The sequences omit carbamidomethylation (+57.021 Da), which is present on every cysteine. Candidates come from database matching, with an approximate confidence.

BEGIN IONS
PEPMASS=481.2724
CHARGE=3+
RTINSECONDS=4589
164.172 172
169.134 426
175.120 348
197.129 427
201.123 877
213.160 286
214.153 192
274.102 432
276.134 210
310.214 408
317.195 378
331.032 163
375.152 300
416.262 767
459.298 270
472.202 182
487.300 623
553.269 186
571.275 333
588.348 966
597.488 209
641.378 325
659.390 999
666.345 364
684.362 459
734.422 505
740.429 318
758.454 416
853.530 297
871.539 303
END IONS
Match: SGETPVLVATAVAAR (confidence 0.99)
Precursor mass error: +1.2 ppm
Intensity explained: 76%
From protein: RNA helicase (RvY_01609-1, A0A1D1UKD7)
Residues: 644-658
Measured neutral mass: 1440.795 Da
Stretches of unproven order: S1-E3
Annotated peaks: 175.120 [y1 +R], 317.195 [y3 +AA], 416.262 [y4 +V], 487.300 [y5 +A], 588.348 [y6 +T], 659.390 [y7 +A], 758.454 [y8 +V], 871.539 [y9 +L], 274.102 [b3 +SGE], 375.152 [b4 +T], 472.202 [b5 +P], 571.275 [b6 +V], 684.362 [b7 +L], 641.378 [y7-H2O], 853.530 [y9-H2O], 553.269 [b6-H2O], 666.345 [b7-H2O], 169.134 [PV-CO internal], 197.129 [PV internal], 213.160 [VL internal], 310.214 [PVL internal]

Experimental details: The study's record names Ramazzottius varieornatus and Hypsibius exemplaris. Conditions of this sample: material: storage cells; treatment: starved 48 h. Digestion was done with trypsin. Precursors were fragmented using HCD; instrument: Orbitrap Exploris 480.